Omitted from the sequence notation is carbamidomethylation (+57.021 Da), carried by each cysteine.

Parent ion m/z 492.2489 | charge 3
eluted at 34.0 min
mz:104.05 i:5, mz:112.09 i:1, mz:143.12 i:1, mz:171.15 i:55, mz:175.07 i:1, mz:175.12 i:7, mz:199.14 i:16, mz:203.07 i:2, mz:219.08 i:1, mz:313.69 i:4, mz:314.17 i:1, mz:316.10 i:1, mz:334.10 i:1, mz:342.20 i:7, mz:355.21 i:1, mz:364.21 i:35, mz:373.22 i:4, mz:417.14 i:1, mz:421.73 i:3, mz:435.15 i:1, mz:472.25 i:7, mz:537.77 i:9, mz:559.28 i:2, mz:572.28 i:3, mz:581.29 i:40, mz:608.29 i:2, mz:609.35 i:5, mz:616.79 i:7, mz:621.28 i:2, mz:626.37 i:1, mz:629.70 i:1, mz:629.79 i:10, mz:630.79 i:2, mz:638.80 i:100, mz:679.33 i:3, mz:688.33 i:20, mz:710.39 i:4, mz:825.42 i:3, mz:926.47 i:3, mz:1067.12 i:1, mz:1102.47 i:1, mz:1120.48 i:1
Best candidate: VVDSMTDTPRPTR
Confidence: high, 99%
Chemical formula: C60H103N19O22S; Share of listed intensity explained: 92%; Bond coverage: 10 of 12
Assigned peaks: {"175.12": "y1", "373.22": "y3", "626.37": "y5", "313.69": "y5(2+)", "364.21": "y6(2+)", "421.73": "y7(2+)", "472.25": "y8(2+)", "537.77": "y9(2+)", "581.29": "y10(2+)", "638.80": "y11(2+)", "688.33": "y12(2+)", "199.14": "b2", "314.17": "b3", "355.21": "y3-H2O", "609.35": "y5-NH3", "710.39": "y6-NH3", "825.42": "y7-NH3", "926.47": "y8-NH3", "572.28": "y10-H2O(2+)", "629.79": "y11-H2O(2+)", "679.33": "y12-H2O(2+)", "171.15": "a2", "175.07": "int DS-CO", "203.07": "int DS", "219.08": "int SM", "316.10": "int DSM-H2O", "334.10": "int DSM", "435.15": "int DSMT", "104.05": "immonium M", "112.09": "immonium R-NH3"}

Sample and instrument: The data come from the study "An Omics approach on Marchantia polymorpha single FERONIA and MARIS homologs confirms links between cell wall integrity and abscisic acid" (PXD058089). Sample origin: Marchantia polymorpha. The sample: run type: fraction series; material: thallus with rhizoids; pooled conditions: Tak-1, Tak-2, Mpfer-1, Mpmri-1; extract: strong cation exchange fractionation; fraction: SCX fraction 7. Proteolytic enzyme: trypsin. MS2 spectra: HCD, acquired on Q Exactive Plus.